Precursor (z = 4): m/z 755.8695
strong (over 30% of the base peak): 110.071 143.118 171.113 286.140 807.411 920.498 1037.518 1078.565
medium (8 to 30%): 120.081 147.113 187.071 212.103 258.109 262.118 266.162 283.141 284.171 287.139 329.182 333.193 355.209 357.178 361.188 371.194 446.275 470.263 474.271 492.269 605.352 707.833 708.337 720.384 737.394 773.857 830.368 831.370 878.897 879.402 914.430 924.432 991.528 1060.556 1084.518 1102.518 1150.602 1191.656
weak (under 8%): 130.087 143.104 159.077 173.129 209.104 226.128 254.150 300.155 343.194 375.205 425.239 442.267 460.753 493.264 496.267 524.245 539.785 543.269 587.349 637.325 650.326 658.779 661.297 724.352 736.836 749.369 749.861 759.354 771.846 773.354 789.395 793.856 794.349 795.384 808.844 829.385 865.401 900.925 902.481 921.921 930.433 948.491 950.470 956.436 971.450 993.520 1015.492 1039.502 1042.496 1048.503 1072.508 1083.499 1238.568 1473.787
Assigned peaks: {"y1": 147.113, "y2": 284.171, "y3": 355.209, "y4": 492.269, "y5": 605.352, "y6": 720.384, "y7": 807.411, "y8": 920.498, "y8 2+": 460.753, "y9": 991.528, "y9 2+": 496.267, "y10": 1078.565, "y10 2+": 539.785, "y11": 1191.656, "y14": 1473.787, "y14 2+": 737.394, "y20 2+": 1083.499, "b2": 171.113, "b3": 286.140, "b4": 357.178, "b5": 470.263, "y1-NH3": 130.087, "y2-H2O": 266.162, "y7-H2O": 789.395, "y8-H2O": 902.481, "y10-H2O": 1060.556, "a2": 143.118, "a4": 329.182, "a5": 442.267, "internal SA": 159.077, "internal AD": 187.071, "internal AH": 209.104, "internal PN": 212.103, "internal ADA": 258.109, "internal PNA": 283.141, "internal DAL": 300.155, "internal ADAL": 371.194, "imm(H)": 110.071}
Match: VADALTNAVAHVDDMPNALSALSDLHAHK with an aluminium ion in place of three protons (+23.958 Da) (unlocalised), 0.90
Species: Homo sapiens

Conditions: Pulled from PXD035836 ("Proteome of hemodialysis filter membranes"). Sample source (organism): Homo sapiens. Sample conditions: material: hemodialysis membrane eluate; clinical group: end stage renal disease; treatment: hemodialysis; extract: chaotropic buffer elution; time: day 5; method: Orbitrap Exploris 480 with FAIMS. Protease used: trypsin. MS/MS fragmentation: HCD.